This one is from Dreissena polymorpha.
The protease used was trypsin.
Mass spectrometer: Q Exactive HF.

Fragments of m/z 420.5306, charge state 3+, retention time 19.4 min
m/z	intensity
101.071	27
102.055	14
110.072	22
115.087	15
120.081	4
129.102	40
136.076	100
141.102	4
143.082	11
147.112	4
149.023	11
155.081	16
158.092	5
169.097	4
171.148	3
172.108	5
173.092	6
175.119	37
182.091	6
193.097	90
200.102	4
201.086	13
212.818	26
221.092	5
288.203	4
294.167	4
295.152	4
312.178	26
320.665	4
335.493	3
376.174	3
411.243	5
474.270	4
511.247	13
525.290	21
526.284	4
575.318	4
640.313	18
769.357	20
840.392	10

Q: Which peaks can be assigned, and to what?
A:
101.071  imm Q
102.055  imm E
110.072  imm H
115.087  int AA-28
136.076  imm Y
143.082  int AA
158.092  y1-17
172.108  int QA-28
173.092  int AE-28
175.119  y1
193.097  a2
200.102  int QA
201.086  int AE
221.092  b2
294.167  y2-18
295.152  y2-17
312.178  y2
320.665  y5^2
376.174  y6-18^2
411.243  y3
511.247  y9-18^2
525.290  y4
640.313  y5
769.357  y6
840.392  y7

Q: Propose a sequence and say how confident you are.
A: GYQAAEDNVHR 99%

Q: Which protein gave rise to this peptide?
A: Uncharacterized protein (DPMN_190489, A0A9D4DWA8), residues 3 to 13.

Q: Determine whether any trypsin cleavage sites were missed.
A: It has none.